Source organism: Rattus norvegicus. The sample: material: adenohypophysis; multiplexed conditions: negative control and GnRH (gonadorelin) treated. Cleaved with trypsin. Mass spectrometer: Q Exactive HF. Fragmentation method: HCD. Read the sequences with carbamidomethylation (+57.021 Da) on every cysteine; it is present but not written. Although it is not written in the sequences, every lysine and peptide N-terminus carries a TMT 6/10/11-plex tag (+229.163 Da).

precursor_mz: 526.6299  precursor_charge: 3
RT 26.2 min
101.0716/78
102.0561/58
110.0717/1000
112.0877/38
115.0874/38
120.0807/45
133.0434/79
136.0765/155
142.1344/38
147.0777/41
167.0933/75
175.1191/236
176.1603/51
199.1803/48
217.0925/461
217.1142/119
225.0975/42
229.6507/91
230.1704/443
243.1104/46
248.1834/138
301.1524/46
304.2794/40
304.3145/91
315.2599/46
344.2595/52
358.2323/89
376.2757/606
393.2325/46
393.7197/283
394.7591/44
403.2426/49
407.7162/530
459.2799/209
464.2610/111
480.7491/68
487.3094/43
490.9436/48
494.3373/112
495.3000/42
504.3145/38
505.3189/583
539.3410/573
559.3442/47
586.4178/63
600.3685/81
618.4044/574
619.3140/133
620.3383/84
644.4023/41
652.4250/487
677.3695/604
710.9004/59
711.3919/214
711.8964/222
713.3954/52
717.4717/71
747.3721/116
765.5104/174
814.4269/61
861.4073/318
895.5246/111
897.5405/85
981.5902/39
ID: QTCQNVLEK [confident]
Mods: only the fixed ones
Chemical formula: C61[13C]8H118N16[15N]2O21S
Monoisotopic mass: 1576.8649 Da
Mass error: +1.9 ppm
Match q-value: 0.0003
Source protein: Unconventional myosin-Va (Myo5a, Q9QYF3)
Protein's organism: Rattus norvegicus
Precursor neutral mass: 1576.868 Da
Order not shown by the fragments: none
Annotated peaks:
m/z 101.0716: immonium Q
m/z 102.0561: immonium E
m/z 133.0434: immonium C(cam)
m/z 230.1704: intact tag
m/z 358.2323: b1
m/z 376.2757: y1
m/z 459.2799: b2
m/z 487.3094: y2-H2O
m/z 505.3189: y2
m/z 618.4044: y3
m/z 619.3140: b3
m/z 717.4717: y4
m/z 747.3721: b4
m/z 861.4073: b5
Probably mixed in: STTTGHLIYK (3+), giving y2 539.3410, y3 652.4250, b5 677.3695, y4 765.5104, b6 814.4269